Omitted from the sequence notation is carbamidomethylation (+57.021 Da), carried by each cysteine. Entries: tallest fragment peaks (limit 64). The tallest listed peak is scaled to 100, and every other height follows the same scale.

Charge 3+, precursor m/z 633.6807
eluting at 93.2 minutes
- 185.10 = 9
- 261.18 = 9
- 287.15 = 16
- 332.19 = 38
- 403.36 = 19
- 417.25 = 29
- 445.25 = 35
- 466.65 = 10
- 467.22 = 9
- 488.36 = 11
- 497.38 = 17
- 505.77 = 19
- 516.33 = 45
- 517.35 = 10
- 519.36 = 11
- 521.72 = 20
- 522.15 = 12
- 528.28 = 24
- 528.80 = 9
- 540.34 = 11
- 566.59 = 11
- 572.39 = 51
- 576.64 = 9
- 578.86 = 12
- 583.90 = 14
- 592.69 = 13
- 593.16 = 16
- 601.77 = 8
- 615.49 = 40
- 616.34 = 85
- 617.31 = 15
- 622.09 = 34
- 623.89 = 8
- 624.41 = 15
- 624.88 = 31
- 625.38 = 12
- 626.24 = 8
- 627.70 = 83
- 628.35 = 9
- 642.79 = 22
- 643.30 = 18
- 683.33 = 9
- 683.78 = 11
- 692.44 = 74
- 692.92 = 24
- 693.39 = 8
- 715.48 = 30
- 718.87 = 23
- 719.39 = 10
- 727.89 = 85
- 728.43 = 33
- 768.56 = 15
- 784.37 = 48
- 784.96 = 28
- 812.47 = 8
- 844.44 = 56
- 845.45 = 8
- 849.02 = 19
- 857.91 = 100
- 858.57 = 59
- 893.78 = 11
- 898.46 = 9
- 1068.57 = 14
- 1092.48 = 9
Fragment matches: 616.34 y5, 715.48 y6 +V, 844.44 y7 +E, 521.72 y9 2+ +PT, 578.86 y10 2+ +N, 692.44 y12 2+ +VK, 727.89 y13 2+ +A, 857.91 y15 2+ +FL, 572.39 y15 3+, 893.78 y16 2+ +A, 185.10 b2 +IA, 332.19 b3 +F, 445.25 b4 +L, 516.33 b5 +A, 615.49 b6 +V, 528.28 b10 2+, 593.16 b11 2+ +E, 812.47 b15 2+, 583.90 b11-H2O 2+, 488.36 a5, 519.36 y4 or b10-H2O 2+, 642.79 y11 2+ or b12 2+, 784.37 y14 2+ or b14 2+, 627.70 precursor-H2O 3+, 517.35 b5 M+1, 617.31 y5 M+1, 845.45 y7 M+1
Top hit: IAFLAVKNPTEVPWGEK, 99%
Calculated mass: 1898.0302 Da
Error: -5.2 ppm
Intensity explained: 61%
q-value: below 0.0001
Neutral mass: 1898.020 Da

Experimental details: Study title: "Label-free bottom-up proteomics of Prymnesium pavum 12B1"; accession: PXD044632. The material is from Prymnesium parvum. Recorded for this sample: strain: 12B1; material: lyophilized cell pellet; extract: tryptic peptides (urea/SDS lysate). The digesting enzyme was trypsin. The instrument in this experiment was Orbitrap Fusion; ions were fragmented by CID. The fragment scans are low resolution (about ±0.5 m/z).